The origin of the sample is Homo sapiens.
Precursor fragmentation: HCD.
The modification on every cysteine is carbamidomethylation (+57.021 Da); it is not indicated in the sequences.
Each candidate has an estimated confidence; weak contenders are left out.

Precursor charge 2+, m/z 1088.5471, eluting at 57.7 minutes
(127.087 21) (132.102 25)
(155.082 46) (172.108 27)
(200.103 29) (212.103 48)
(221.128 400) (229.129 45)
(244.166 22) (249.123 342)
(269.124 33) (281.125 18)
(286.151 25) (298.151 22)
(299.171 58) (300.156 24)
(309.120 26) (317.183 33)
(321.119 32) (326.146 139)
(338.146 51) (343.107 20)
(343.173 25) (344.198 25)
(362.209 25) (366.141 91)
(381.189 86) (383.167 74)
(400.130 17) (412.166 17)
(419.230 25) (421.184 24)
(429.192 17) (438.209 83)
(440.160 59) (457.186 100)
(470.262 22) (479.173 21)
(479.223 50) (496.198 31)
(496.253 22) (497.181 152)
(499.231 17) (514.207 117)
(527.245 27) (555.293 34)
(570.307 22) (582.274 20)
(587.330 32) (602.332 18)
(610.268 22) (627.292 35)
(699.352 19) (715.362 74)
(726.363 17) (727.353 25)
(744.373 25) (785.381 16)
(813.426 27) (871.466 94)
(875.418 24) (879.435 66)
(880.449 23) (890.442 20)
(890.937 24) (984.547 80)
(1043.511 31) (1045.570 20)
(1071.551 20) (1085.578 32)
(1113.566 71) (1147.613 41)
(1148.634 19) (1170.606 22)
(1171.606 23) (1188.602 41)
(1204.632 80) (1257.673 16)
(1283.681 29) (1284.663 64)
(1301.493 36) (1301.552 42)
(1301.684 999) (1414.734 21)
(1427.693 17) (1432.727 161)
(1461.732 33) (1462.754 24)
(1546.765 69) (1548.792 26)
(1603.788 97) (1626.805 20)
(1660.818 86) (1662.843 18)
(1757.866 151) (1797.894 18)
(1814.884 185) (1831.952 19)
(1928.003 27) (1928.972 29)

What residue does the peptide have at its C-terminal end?
Leucine or isoleucine (L/I).

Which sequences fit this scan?
TFIGPGGNMPGYLRPETAQGI 99%

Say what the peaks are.
* 127.087 = int. GP-CO
* 132.102 = y1
* 155.082 = int. GP
* 172.108 = int. AQ-CO
* 200.103 = int. AQ
* 212.103 = int. GPG
* 221.128 = a2
* 249.123 = b2
* 269.124 = int. GPGG
* 299.171 = y3-H2O
* 300.156 = y3-NH3
* 317.183 = y3
* 326.146 = int. PGGN
* 344.198 = b3-H2O
* 362.209 = b3
* 419.230 = b4
* 457.186 = int. PGGNM
* 527.245 = int. PETAQ
* 555.293 = b6-H2O
* 587.330 = int. PGYLR
* 715.362 = y7
* 726.363 = b8-H2O
* 744.373 = b8
* 871.466 = y8
* 875.418 = b9
* 879.435 = y17^2
* 984.547 = y9
* 1147.613 = y10
* 1204.632 = y11
* 1283.681 = y12-H2O
* 1284.663 = y12-NH3
* 1301.684 = y12
* 1432.727 = y13
* 1461.732 = b14
* 1546.765 = y14
* 1603.788 = y15
* 1660.818 = y16
* 1757.866 = y17
* 1814.884 = y18

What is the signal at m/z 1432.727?
m/z 1432.727 = y13; the last 13 residues (MPGYLRPETAQGI), charge 1+.